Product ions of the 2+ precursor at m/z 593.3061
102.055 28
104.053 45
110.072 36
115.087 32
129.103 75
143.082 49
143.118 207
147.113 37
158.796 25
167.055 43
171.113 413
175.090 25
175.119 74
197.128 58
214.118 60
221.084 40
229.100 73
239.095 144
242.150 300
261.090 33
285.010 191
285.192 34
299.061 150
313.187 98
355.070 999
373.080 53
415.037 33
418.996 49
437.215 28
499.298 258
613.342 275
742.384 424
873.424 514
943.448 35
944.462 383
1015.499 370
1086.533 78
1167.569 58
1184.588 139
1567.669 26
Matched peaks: 175.119 [y1 +R] | 499.298 [y4 +PNL] | 613.342 [y5 +N] | 742.384 [y6 +E] | 873.424 [y7 +M] | 437.215 [y7(2+)] | 944.462 [y8 +A] | 1015.499 [y9 +A] | 1086.533 [y10 +A] | 171.113 [b2 +VA] | 242.150 [b3 +A] | 313.187 [b4 +A] | 143.118 [a2] | 285.192 [a4] | 115.087 [int. AA-CO] | 143.082 [int. AA] | 214.118 [int. AAA] | 261.090 [int. ME] | 102.055 [imm E] | 104.053 [imm M]
Best match: VAAAMENPNLR 0.99
Mods: none
Calculated mass: 1184.5972 Da
Error: +0.4 ppm
Explained intensity: 62%
Protein match: Cytosolic iron-sulfur assembly component 2A (CIAO2A, Q9H5X1)
Organism: Homo sapiens
Order not fixed by the main ion series: P8-L10

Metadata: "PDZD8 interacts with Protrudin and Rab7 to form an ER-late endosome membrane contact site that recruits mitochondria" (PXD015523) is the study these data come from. Material from Homo sapiens was analysed. Conditions of this sample: strain: HCT116; material: cells; treatment: DSP crosslinking; extract: immunoprecipitation, on-bead tryptic digest. Digestion of the proteins employed trypsin. The measurements were made on Q Exactive Plus. Fragment m/z values are singly charged equivalents where a charge could be assigned, and as recorded otherwise.